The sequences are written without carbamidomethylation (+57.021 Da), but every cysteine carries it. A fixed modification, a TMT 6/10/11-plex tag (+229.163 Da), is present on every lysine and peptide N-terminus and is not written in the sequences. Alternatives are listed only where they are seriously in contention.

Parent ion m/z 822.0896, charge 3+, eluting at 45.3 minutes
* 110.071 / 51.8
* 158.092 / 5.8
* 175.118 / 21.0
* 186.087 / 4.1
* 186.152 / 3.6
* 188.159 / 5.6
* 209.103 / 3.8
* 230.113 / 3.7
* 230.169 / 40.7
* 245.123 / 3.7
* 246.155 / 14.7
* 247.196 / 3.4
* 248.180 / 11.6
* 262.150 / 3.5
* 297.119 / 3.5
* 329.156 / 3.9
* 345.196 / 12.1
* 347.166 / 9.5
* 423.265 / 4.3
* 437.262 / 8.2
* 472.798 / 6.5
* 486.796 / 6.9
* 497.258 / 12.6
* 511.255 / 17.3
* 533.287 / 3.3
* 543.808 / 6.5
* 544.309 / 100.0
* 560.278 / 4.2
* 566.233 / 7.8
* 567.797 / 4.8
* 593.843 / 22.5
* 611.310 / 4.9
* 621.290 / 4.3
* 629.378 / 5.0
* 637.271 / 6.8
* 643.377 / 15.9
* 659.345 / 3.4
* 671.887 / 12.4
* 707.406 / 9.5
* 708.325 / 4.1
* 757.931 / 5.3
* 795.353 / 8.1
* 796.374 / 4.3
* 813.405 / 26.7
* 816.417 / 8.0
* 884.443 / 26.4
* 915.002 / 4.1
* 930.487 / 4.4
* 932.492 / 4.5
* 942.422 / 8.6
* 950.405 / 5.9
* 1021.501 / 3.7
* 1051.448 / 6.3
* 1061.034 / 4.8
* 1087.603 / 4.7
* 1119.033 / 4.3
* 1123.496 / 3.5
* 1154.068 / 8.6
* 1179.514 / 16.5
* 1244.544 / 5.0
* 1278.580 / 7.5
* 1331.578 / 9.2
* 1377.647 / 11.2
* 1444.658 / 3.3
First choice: DGNKVDVVGATQGQAGSCSR
Confidence: 99%
Modified residues: only the fixed ones
Monoisotopic mass: 2463.2542 Da
Mass error: -2.9 ppm
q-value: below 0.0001
Protein: Eukaryotic translation initiation factor 4B (Eif4b, Q8BGD9)
Precursor neutral mass: 2463.247 Da
Residues whose order the peaks leave open: G2-K4, Q12-Q14, G16-C18
Interpreted peaks:
  158.09 y1-NH3
  175.12 y1
  186.09 internal-QG
  230.11 internal-TQ
  230.17 tag ion
  245.12 y2-NH3
  262.15 y2
  345.20 b1
  437.26 b4^2
  486.80 b5^2
  544.31 b6^2
  566.23 y5
  593.84 b7^2
  637.27 y6
  643.38 b8^2
  671.89 b9^2
  707.41 b10^2
  757.93 b11^2
  796.37 y16^2
  816.42 prec-NH3^3
  950.41 y9
  1051.45 y10
  1087.60 b6
  1179.51 y12
  1278.58 y13
  1377.65 y14

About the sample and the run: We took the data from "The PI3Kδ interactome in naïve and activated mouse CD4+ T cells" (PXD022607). The analysed material came from Mus musculus. Sample details: material: CD4+ T cell blasts; extract: streptavidin affinity purification; mixed: p110δ-AviTag vs control pull-down, unstimulated vs TCR-stimulated. For digestion, trypsin was used. Instrument: Q Exactive Plus, HCD.